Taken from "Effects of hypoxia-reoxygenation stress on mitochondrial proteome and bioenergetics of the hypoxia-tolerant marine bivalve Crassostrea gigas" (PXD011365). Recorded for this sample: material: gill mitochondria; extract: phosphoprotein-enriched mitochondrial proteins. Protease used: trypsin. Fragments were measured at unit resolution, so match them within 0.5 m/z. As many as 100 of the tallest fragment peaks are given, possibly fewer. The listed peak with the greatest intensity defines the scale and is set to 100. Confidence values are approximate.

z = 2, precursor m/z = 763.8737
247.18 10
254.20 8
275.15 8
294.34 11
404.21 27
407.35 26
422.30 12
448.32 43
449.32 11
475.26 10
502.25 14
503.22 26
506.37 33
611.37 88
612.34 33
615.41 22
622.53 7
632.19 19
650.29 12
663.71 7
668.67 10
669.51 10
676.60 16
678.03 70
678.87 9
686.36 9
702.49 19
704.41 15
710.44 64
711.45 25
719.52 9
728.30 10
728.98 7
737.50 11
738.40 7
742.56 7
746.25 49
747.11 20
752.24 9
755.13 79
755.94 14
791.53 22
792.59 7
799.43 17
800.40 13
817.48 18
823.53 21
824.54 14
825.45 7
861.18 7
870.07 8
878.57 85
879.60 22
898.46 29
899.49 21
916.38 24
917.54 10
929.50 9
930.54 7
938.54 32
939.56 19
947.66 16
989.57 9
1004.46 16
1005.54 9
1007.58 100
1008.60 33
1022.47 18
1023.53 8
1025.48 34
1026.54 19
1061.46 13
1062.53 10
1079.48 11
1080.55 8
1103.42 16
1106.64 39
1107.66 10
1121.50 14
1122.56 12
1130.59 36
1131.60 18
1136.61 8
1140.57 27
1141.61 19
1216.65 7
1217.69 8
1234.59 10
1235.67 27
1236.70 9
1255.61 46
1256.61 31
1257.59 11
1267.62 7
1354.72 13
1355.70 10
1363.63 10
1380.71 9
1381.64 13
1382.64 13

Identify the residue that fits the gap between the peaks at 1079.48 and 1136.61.
Observed 57.13, residue mass 57.02, matched to glycine (G).

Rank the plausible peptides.
ATVDDSDIVYGMLK (confidence 99%)

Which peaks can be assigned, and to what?
254.20	b3-18
448.32	y4
449.32	y4 13C
502.25	b5
611.37	y5
612.34	y5 13C
678.03	y12^2
686.36	b7-18
704.41	b7
710.44	y6
711.45	y6 13C
755.13	precursor-18^2
799.43	b8-18
817.48	b8
823.53	y7
824.54	y7 13C
898.46	b9-18
899.49	b9-18 13C
916.38	b9
917.54	b9 13C
938.54	y8
939.56	y8 13C
1025.48	y9
1026.54	y9 13C
1061.46	b10-18
1062.53	b10-18 13C
1079.48	b10
1080.55	b10 13C
1136.61	b11
1140.57	y10
1141.61	y10 13C
1255.61	y11
1256.61	y11 13C
1267.62	b12
1354.72	y12
1355.70	y12 13C
1380.71	b13